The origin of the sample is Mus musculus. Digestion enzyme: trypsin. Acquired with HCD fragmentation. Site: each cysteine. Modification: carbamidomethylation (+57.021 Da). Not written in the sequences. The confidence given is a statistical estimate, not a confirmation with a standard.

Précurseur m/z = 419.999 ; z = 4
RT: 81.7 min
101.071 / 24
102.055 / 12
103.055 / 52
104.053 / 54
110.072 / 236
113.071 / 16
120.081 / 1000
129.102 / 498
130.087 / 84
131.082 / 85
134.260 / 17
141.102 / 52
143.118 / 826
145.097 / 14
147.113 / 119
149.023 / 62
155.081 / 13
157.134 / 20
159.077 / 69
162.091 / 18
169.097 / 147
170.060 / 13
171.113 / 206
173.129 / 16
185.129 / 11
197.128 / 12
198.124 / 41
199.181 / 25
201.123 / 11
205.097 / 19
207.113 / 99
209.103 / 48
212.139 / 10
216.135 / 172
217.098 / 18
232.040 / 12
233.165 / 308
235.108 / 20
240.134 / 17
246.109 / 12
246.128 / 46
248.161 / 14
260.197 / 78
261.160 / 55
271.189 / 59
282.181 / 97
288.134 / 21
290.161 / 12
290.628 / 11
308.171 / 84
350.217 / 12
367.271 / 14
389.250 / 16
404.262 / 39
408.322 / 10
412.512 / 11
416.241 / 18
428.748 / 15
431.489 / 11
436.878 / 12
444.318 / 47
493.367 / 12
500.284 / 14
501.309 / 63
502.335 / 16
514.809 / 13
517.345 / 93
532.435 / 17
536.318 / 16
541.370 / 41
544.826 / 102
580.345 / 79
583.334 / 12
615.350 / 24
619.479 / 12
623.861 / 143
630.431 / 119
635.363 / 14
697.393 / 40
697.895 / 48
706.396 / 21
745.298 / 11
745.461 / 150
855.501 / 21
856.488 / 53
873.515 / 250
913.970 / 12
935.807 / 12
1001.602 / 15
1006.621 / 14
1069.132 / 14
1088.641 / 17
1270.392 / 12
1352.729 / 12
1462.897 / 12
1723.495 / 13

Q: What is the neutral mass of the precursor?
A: 1675.967 Da, where the mass equals 4 times (m/z − 1.00728).

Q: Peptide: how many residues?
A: It contains 15 residues.

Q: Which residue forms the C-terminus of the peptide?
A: Lysine, symbol K.

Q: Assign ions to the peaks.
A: 147.113 [y1], 248.161 [y2], 404.262 [y3], 517.345 [y4], 630.431 [y5], 745.461 [y6], 873.515 [y7], 1001.602 [y8], 501.309 [y8^2], 1088.641 [y9], 544.826 [y9^2], 580.345 [y10^2], 623.861 [y11^2], 416.241 [y11^3], 697.393 [y12^2], 171.113 [b2], 129.102 [y1-H2O], 130.087 [y1-NH3], 855.501 [y7-H2O], 856.488 [y7-NH3], 428.748 [y7-NH3^2], 615.350 [y11-NH3^2], 500.284 [b5-H2O], 143.118 [a2], 131.082 [internal SA-CO], 159.077 [internal SA], 198.124 [internal SK-H2O], 207.113 [internal FS-CO], 216.135 [internal SK], 217.098 [internal FS-H2O], 233.165 [internal LF-CO], 235.108 [internal FS], 246.109 [internal SAS], 261.160 [internal LF], 101.071 [Q immonium], 120.081 [F immonium], 697.895 [y12^2 isotope]

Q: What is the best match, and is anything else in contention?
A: {"GLLFSASKQDLLRTK": "near certain, 99%"}

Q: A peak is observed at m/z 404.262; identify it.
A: The identity of the m/z 404.262 peak is y3: the last 3 residues (RTK), charge 1+.

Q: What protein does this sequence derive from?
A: SEC14-like protein 2 (Sec14l2, Q99J08), residues 110 to 124.

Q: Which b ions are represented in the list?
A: b2.